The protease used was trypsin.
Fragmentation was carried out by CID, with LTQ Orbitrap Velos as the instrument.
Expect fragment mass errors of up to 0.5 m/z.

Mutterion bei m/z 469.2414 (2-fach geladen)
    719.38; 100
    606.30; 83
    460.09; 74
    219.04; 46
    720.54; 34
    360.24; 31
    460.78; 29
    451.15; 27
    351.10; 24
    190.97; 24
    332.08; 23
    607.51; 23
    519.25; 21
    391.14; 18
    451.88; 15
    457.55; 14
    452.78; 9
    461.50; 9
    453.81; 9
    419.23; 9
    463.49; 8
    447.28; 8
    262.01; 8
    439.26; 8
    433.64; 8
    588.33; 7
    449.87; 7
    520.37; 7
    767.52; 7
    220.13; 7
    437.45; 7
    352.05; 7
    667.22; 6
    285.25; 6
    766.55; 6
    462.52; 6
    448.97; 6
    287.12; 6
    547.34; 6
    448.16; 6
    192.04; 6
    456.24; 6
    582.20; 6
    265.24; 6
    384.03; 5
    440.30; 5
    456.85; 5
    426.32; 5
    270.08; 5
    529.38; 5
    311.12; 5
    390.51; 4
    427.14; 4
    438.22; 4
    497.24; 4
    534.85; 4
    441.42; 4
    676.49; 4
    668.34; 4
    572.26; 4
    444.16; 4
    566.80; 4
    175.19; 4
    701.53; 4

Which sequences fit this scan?
AFLSQESR
Reliability: 0.99
Close rivals: none

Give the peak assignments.
175.19 = y1, 391.14 = y3, 519.25 = y4, 606.30 = y5, 719.38 = y6, 360.24 = y6++, 219.04 = b2, 332.08 = b3, 419.23 = b4, 547.34 = b5, 588.33 = y5-H2O, 190.97 = a2, 460.09 = precursor-H2O++, 520.37 = y4 isotope, 720.54 = y6 isotope

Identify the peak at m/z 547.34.
m/z 547.34 = b5; the first 5 residues (AFLSQ), charge 1+.